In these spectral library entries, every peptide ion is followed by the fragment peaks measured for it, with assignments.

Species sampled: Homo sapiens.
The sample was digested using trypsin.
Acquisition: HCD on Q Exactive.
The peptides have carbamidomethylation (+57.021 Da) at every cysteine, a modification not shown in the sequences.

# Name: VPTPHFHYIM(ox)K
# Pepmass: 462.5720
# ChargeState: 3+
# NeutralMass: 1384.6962
Peak m/z,Height,Annotation
102.056,7,
110.072,38,H immonium
120.081,43,F immonium
123.081,13,
129.103,27,y1-H2O
130.087,15,y1-NH3
136.076,11,Y immonium
141.103,6,
147.113,18,y1
166.062,6,
167.056,12,
171.113,18,
175.119,14,
197.129,9,b2
199.097,8,
199.108,11,
199.181,11,
215.139,7,
219.849,6,
221.079,6,
227.176,7,
230.150,7,y2-CH4SO
235.120,19,
244.166,7,
270.016,6,
276.167,100,
294.149,9,y2
341.018,7,
359.029,97,
365.705,9,
386.062,6,
414.233,6,
429.090,30,
464.247,8,y7-CH4SO++
478.241,7,
496.246,11,y7++
512.773,11,y8-CH4SO++
544.773,15,y8++
591.327,12,
593.342,6,
END
Posterior probability: 99%

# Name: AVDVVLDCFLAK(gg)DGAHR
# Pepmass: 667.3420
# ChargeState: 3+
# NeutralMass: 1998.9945
Peak m/z,Height,Annotation
101.072,11,
102.056,11,
110.072,45,H immonium
120.081,45,F immonium
129.103,15,
136.076,21,
143.118,100,a2
147.113,10,
159.092,9,
171.113,36,b2
171.149,10,
173.129,11,
175.119,25,y1
187.108,22,VD-CO internal
201.124,18,LD-CO internal
215.103,19,VD internal
228.135,9,
229.119,13,LD internal
241.130,32,
242.186,10,
267.118,11,
286.140,33,b3
314.171,13,VDV internal
385.210,10,b4
440.240,13,y4
441.249,13,
448.237,10,
542.293,15,LAK(gg)D internal
555.266,10,y5
689.330,11,
738.310,9,
758.874,12,y12++
783.381,35,
797.402,14,y6
813.406,14,
819.899,12,
851.400,12,
859.439,10,
868.445,20,y7
896.465,23,
END
Posterior probability: 99%

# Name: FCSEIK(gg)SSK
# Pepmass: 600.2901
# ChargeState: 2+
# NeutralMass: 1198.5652
Peak m/z,Height,Annotation
102.092,2,
110.072,2,
120.081,76,F immonium
129.103,4,y1-H2O
130.087,3,y1-NH3
133.044,5,C(cam) immonium
147.113,5,y1
165.103,67,
165.111,2,
191.118,8,
202.087,3,
217.082,3,SE internal
217.098,5,
219.144,5,
219.158,4,
220.076,2,CS-CO internal
234.145,4,y2
248.070,2,CS internal
280.112,9,a2
291.081,12,
302.399,2,
304.130,5,
308.107,19,b2
321.177,12,y3
330.179,3,K(gg)S internal
356.230,3,IK(gg) internal
377.113,3,CSE internal
395.139,2,b3
485.359,8,
486.363,100,
517.752,3,y8-H2O++
526.759,6,y8++
563.316,21,y4
572.305,4,SEIK(gg) internal
676.401,12,y5
778.430,2,
805.445,6,y6
874.465,5,y7-H2O
892.475,44,y7
1052.509,6,y8
END
Posterior probability: 99%

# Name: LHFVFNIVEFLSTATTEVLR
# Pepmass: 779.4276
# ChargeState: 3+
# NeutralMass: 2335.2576
Peak m/z,Height,Annotation
101.072,7,
102.056,8,E immonium
110.072,15,H immonium
120.081,100,F immonium
129.103,18,
136.076,25,
143.118,6,
147.113,6,
173.129,13,LS-CO internal
175.119,22,y1
199.181,6,
201.124,12,LS internal
227.176,6,
229.119,12,VE internal
233.165,9,
249.124,7,
251.151,17,b2
261.157,8,
262.119,6,FN internal
288.204,8,y2
387.273,9,y3
398.220,17,b3
436.246,10,b7++
485.780,12,b8++
497.289,7,b4
516.316,8,y4
550.302,8,b9++
617.364,14,y5
718.411,35,y6
758.400,23,b6
789.448,25,y7
871.485,31,b7
890.498,21,y8
941.510,12,
959.520,7,y9-H2O
970.557,10,b8
977.528,44,y9
1090.616,7,y10
1099.596,21,b9
1246.659,8,b10
END
Posterior probability: 99%

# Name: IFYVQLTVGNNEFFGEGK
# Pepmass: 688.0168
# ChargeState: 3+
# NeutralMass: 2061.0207
Peak m/z,Height,Annotation
101.072,20,Q immonium
102.056,13,E immonium
110.072,36,
120.081,100,F immonium
129.103,28,y1-H2O
130.087,14,y1-NH3
136.076,56,Y immonium
143.118,9,
147.113,18,y1
157.134,9,
173.129,23,TV-CO internal
175.119,16,
183.113,9,TV-H2O internal
186.124,10,y2-H2O
187.145,10,LT-CO internal
197.129,13,LT-H2O internal
201.124,16,TV internal
204.135,49,y2
215.140,10,LT internal
228.135,19,VQ internal
233.165,74,a2
235.145,21,YV-CO internal
242.150,15,QL internal
244.093,10,NE internal
261.160,55,b2
263.140,12,YV internal
283.144,8,FY-CO internal
311.139,12,FY internal
315.166,9,y3-H2O
325.188,13,
390.199,43,y4
424.222,27,b3
523.293,12,b4
537.268,37,y5
651.352,12,b5
684.338,38,y6
813.380,12,y7
927.423,9,y8
1081.459,8,y10-NH3
1098.490,21,y10
END
Posterior probability: 99%

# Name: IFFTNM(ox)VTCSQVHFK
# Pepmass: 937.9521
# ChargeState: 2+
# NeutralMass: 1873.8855
Peak m/z,Height,Annotation
110.072,28,H immonium
120.081,91,F immonium
129.103,15,y1-H2O
130.087,9,y1-NH3
147.113,17,y1
183.149,12,
211.144,9,
216.099,12,TN internal
217.778,12,
221.129,11,FT-CO internal
233.165,100,a2
249.124,16,FT internal
257.141,10,HF-CO internal
261.160,99,b2
262.086,22,NM(ox) internal
267.150,12,FF-CO internal
285.135,29,HF internal
294.182,42,y2
295.145,10,FF internal
340.187,17,
345.156,8,FTN-H2O internal
363.134,14,TNM(ox) internal
363.167,11,FTN internal
408.229,13,b3
413.231,8,y3-H2O
431.241,67,y3
439.256,9,
510.202,8,FTNM(ox) internal
510.293,9,
530.310,20,y4
658.369,8,y5
713.306,9,
745.402,19,y6
860.374,10,
905.432,25,y7
1006.480,65,y8
1105.549,30,y9
1188.588,10,y10-CH4SO
1302.635,8,y11-CH4SO
1367.640,10,
END
Posterior probability: 99%